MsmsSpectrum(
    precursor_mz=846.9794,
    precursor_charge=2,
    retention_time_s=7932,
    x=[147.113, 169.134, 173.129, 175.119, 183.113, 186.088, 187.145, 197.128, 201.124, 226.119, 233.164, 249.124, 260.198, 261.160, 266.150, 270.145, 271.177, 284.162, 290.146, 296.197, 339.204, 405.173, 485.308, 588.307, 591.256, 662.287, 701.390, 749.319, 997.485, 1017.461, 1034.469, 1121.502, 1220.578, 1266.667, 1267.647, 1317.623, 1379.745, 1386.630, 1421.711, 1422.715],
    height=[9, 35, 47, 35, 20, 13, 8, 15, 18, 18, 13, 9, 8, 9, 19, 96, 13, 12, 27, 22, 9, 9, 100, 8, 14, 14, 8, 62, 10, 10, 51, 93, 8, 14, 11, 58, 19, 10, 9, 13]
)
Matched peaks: 147.113 -> y1 +K, 260.198 -> y2 +L, 485.308 -> y4 +PQ, 1266.667 -> y12, 1379.745 -> y13 +L, 201.124 -> b2 +VT, 183.113 -> b2-18, 296.197 -> b3-18, 173.129 -> a2, 339.204 -> internal IPQ
Proposed peptide: VTILN(-17.03)GASQDLIPQLK
Confidence in the match: 0.25
Also possible: VTILNGASQ(-17.03)DLIPQLK, 0.10
Observed mass: 1691.944 Da

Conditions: The sample under study is from Rattus norvegicus. Conditions of this sample: strain: Sprague-Dawley; material: liver; treatment: disulfiram; dose: 100 mg/kg body weight; medium: standard diet; time: 12 weeks. Proteolytic enzyme: trypsin. Acquisition details: instrument Q Exactive, fragmentation HCD.